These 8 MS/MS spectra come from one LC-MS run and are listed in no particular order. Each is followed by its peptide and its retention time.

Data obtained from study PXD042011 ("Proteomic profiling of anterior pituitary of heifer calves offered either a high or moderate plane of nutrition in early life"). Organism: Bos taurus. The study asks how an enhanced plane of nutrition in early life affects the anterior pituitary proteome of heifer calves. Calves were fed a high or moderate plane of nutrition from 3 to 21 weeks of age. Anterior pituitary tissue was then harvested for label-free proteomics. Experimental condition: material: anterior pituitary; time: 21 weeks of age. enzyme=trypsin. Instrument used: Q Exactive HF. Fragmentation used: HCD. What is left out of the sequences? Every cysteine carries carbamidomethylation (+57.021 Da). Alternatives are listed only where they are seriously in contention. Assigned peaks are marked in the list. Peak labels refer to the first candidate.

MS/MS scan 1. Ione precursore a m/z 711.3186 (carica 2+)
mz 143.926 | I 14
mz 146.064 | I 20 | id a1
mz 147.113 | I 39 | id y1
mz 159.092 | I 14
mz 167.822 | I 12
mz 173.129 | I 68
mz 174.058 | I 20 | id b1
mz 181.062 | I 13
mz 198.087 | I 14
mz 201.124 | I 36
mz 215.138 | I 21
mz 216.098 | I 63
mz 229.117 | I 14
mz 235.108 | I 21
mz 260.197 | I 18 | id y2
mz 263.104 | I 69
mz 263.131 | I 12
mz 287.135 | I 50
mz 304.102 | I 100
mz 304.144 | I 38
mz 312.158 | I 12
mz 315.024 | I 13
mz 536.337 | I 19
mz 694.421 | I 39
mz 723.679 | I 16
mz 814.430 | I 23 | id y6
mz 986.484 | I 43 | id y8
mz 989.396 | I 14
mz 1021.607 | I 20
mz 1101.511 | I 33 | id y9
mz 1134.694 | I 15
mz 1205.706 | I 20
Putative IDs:
  [Acetyl]-MFDGDYDYLIK (99%)
Retention time: 96.4 min

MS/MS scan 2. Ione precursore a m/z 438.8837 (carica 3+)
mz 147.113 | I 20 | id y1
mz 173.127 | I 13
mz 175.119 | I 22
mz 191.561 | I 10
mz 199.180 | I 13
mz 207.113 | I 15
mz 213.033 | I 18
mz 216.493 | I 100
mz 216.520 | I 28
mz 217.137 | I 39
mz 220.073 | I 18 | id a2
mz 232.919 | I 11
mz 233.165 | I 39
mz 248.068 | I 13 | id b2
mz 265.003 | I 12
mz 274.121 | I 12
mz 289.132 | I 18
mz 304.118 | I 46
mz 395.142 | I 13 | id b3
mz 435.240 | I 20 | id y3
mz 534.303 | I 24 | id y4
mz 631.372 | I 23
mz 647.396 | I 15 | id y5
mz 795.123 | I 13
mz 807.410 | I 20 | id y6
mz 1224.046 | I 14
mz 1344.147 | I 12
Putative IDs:
  SCFLCLVCKK (99%)
Retention time: 50.1 min

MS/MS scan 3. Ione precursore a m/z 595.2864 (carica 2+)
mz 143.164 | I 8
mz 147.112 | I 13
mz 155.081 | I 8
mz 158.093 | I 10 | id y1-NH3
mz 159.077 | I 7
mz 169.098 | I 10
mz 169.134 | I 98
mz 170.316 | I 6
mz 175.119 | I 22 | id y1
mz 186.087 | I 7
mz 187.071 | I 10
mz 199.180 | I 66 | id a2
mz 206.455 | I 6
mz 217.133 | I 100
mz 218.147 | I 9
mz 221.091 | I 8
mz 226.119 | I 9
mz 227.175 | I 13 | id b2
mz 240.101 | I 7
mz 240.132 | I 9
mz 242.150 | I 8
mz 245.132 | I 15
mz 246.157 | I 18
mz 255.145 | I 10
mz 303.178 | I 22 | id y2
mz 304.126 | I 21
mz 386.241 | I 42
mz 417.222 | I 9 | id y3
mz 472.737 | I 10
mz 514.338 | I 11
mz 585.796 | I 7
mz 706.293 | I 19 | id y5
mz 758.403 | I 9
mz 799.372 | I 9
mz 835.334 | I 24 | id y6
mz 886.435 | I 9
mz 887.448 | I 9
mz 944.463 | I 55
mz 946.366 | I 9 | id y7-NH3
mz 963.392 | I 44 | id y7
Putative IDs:
  LIQECENQR (99%)
Retention time: 14.7 min

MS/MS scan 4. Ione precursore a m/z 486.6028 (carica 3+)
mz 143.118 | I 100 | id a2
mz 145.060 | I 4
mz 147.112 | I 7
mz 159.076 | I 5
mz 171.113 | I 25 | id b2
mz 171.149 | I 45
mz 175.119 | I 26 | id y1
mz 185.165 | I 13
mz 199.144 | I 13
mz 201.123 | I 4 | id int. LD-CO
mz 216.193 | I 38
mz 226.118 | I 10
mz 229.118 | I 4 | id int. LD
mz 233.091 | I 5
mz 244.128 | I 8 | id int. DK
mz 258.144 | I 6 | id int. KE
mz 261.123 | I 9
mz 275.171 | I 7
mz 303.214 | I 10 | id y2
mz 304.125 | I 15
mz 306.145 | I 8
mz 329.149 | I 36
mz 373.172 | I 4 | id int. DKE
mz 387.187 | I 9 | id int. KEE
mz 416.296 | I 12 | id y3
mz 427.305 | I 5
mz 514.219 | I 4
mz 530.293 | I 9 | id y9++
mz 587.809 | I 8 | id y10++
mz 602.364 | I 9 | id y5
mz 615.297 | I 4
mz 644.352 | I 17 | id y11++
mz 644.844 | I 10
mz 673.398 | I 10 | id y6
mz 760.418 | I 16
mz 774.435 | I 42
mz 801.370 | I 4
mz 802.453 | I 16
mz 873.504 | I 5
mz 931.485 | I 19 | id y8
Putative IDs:
  GILDKEEADAIKR (99%)
Retention time: 29.7 min

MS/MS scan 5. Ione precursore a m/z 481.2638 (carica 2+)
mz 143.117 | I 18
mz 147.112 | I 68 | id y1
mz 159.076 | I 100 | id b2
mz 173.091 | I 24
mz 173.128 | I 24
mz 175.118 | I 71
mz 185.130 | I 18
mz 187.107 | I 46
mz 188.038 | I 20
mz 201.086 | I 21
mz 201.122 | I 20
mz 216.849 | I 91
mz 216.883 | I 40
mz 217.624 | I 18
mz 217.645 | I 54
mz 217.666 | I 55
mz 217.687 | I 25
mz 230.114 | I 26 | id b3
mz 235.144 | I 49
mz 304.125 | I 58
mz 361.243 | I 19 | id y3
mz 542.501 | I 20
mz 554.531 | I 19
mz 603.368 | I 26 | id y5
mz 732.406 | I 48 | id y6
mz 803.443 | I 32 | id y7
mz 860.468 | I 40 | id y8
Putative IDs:
  TGAELETLK (99%)
Retention time: 26.7 min

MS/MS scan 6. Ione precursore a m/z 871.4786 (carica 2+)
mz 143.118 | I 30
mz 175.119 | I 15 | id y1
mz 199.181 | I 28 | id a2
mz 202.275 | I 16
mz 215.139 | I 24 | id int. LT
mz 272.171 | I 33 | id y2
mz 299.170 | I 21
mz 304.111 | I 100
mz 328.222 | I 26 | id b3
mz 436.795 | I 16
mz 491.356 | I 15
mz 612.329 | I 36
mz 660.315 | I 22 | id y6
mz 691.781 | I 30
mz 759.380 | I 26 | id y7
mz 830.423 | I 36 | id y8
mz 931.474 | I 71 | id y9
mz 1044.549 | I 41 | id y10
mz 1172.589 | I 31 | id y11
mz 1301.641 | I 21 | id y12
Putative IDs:
  LLTLEQLTAVEMGAPR (99%)
Retention time: 91.2 min

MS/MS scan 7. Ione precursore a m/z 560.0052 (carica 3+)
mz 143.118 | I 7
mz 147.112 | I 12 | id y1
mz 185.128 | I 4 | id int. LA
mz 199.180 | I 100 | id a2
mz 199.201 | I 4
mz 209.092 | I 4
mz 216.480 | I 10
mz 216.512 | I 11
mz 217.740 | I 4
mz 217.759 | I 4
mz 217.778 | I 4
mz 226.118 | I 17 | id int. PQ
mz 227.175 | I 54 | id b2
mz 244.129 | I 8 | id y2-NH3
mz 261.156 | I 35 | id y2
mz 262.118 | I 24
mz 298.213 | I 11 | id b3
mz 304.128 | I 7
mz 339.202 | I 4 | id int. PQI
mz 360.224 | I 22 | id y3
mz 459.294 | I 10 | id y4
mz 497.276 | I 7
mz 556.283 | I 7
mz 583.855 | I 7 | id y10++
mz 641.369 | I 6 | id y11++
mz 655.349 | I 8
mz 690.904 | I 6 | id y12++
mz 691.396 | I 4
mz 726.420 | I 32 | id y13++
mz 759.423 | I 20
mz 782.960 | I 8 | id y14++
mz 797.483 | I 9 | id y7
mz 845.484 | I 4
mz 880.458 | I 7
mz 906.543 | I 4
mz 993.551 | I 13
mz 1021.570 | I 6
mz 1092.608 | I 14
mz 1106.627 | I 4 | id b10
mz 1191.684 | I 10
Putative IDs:
  ILAVDNRVPQIVVNK (99%)
Retention time: 55.3 min

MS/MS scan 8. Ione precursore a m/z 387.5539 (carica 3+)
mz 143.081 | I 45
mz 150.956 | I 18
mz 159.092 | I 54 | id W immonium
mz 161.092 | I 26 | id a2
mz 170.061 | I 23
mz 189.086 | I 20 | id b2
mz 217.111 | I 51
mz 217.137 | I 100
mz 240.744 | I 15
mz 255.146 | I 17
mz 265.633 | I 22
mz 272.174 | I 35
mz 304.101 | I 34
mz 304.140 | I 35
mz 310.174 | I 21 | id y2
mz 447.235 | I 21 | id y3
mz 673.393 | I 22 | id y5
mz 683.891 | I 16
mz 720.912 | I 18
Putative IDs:
  STWLILHYK (99%)
Retention time: 60.2 min